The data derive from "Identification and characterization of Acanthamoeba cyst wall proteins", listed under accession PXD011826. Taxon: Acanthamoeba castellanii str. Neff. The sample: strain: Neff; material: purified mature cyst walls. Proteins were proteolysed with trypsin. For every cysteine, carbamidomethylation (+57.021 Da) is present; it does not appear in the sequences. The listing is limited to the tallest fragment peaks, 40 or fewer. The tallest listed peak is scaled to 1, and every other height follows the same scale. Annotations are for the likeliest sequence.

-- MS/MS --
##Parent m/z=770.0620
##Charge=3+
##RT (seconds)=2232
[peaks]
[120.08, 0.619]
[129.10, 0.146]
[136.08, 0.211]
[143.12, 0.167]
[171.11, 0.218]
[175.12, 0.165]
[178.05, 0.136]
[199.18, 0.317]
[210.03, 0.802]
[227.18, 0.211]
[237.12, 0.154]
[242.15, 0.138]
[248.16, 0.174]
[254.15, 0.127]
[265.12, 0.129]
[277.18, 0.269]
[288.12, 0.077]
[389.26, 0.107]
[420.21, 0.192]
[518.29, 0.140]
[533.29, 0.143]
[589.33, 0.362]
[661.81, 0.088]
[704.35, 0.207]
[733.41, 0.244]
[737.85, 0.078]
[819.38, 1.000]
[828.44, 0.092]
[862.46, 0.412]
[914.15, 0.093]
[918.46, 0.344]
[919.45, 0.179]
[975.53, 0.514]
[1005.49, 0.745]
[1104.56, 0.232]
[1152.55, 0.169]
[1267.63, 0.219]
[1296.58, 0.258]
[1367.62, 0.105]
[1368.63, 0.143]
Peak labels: 175.12 = y1 +R | 389.26 = y3 +LT | 518.29 = y4 +E | 589.33 = y5 +A | 704.35 = y6 +D | 819.38 = y7 +D | 918.46 = y8 +V | 1005.49 = y9 +S | 1152.55 = y10 +F | 1296.58 = y12 +GS | 1367.62 = y13 +A | 227.18 = b2 +LL | 828.44 = b8 | 199.18 = a2 | 242.15 = internal LAG | 288.12 = internal SAE | 120.08 = F immonium | 1368.63 = y13 M+1
First choice: LLSAELNSLAGSFSVDDAELTR, probability 99%
Chemical formula: C99H162N26O37; Monoisotopic mass: 2307.1594 Da; Bonds covered: 13 of 21; Source protein: Peptidase M16 family protein (ACA1_087670, L8GTW2); Neutral mass: 2307.164 Da; Residues whose order the peaks leave open: S3-S8, G11-S12, L20-T21